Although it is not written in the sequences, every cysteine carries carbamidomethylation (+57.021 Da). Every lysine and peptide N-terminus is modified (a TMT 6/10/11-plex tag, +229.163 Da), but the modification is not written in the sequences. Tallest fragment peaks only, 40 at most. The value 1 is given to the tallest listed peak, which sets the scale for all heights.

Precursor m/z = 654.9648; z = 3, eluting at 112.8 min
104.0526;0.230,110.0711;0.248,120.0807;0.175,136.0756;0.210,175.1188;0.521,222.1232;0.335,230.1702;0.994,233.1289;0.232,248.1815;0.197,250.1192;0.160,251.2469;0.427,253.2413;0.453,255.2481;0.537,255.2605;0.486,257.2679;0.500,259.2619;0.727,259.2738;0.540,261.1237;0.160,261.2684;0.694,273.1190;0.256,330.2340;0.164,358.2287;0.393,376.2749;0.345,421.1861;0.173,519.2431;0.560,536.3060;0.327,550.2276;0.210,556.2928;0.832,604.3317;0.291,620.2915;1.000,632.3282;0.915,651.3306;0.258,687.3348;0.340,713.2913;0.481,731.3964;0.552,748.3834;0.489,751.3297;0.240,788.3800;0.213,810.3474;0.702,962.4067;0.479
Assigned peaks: Imm-M (104.0526); Imm-Y (136.0756); y1 (175.1188); cleaved tag (230.1702); y2-NH3 (273.1190); a1 (330.2340); b1 (358.2287); y3 (421.1861); y4 (550.2276); b3-CH4SO (556.2928); b3 (620.2915); b4-CH4SO (687.3348); y5 (713.2913); b4 (751.3297); b5-CH4SO (788.3800); y6 (810.3474)
What it could be: {"QM[+15.9949]DMTLSTPYEMDR": "very likely"}
Modified residues: oxidation on M2
Precursor mass error: -0.5 ppm
Cleavages seen: 8 of 13
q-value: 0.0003
Neutral mass: 1961.873 Da
Residues whose order the peaks leave open: M2-D3, T5-T8, M12-D13

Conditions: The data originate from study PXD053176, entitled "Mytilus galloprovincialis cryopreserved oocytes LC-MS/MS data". Sample from Mytilus galloprovincialis. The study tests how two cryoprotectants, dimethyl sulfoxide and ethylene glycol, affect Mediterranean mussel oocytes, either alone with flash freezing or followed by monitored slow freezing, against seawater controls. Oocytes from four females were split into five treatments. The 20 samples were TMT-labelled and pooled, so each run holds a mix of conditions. The sample: material: oocytes; multiplexed conditions: seawater control, DMSO 1.5 M, ethylene glycol 1.5 M, each cryoprotectant with flash freezing or monitored slow freezing; fraction: 3. Enzyme used for proteolysis: trypsin. Source instrument: LTQ Orbitrap Elite.